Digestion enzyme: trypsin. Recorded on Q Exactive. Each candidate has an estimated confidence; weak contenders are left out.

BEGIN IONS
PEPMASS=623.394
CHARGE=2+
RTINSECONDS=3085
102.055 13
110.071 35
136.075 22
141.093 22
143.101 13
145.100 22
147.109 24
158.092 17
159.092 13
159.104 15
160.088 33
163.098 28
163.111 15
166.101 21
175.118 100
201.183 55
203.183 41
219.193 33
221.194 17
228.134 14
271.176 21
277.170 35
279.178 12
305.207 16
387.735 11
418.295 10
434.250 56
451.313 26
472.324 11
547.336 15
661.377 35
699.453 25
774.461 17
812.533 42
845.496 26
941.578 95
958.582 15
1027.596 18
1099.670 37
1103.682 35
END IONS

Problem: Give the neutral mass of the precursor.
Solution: Take the m/z, subtract 1.00728, multiply what remains by 2, and you get 1244.773 Da.

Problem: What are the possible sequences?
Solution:
1. (itraq8)-EINLALLR [0.99]

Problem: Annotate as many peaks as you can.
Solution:
  102.055 E immonium
  158.092 y1-NH3
  175.118 y1
  228.134 internal-IN
  271.176 y2-NH3
  434.250 b1
  472.324 y4
  547.336 b2
  661.377 b3
  699.453 y6
  774.461 b4
  812.533 y7
  845.496 b5
  958.582 b6